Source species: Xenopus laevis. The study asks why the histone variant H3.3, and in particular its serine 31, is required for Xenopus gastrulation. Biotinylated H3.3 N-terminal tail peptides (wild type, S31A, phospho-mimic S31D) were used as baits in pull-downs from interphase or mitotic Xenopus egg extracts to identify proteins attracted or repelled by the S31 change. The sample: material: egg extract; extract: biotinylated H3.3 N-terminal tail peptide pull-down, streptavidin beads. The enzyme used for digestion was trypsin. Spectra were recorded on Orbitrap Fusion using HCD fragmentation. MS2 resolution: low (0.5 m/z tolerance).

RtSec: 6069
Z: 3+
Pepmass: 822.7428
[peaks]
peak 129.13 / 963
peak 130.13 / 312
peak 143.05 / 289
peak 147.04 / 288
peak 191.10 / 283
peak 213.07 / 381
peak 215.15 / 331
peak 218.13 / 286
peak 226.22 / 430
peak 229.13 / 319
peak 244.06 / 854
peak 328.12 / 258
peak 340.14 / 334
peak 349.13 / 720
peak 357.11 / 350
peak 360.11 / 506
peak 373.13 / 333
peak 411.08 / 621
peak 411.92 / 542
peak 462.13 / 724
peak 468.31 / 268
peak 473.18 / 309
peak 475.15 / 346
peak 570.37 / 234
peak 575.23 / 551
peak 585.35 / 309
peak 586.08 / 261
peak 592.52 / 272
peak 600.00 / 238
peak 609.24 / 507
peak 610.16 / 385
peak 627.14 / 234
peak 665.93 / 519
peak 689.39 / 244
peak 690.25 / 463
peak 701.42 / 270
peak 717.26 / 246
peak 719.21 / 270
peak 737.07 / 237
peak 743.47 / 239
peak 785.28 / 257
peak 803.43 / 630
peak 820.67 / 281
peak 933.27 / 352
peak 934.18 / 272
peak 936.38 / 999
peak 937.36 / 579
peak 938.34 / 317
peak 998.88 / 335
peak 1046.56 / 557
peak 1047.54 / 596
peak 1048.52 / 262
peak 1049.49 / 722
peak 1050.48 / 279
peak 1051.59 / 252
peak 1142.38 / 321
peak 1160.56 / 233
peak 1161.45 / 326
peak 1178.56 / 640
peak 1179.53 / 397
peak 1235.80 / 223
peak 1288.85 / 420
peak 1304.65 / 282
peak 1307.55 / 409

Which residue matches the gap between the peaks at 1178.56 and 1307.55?
The gap amounts to 128.99; the matching residue is glutamate (E) at residue mass 129.04.

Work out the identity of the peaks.
147.04: y1, 218.13: y2, 349.13: y3, 609.24: y5, 936.38: y8, 1049.49: y9, 1178.56: y10, 1307.55: y11, 575.23: b5, 690.25: b6, 803.43: b7, 1046.56: b9, 1160.56: b20^2, 129.13: y1-18, 785.28: b7-18, 191.10: a2, 462.13: b4 or y4, 937.36: y8 M+1, 1050.48: y9 M+1, 1179.53: y10 M+1

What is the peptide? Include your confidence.
AFKDIDIENLEELDPDFIMAK
ID confidence: very strong

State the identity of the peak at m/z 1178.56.
m/z 1178.56 is due to y10, that is, the last 10 residues (ELDPDFIMAK), charge 1+.

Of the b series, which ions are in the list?
b5, b6, b7, b9 and b20.

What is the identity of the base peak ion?
Identity of m/z 936.38: y8 - the last 8 residues (DPDFIMAK), charge 1+.

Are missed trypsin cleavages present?
1, namely after K3.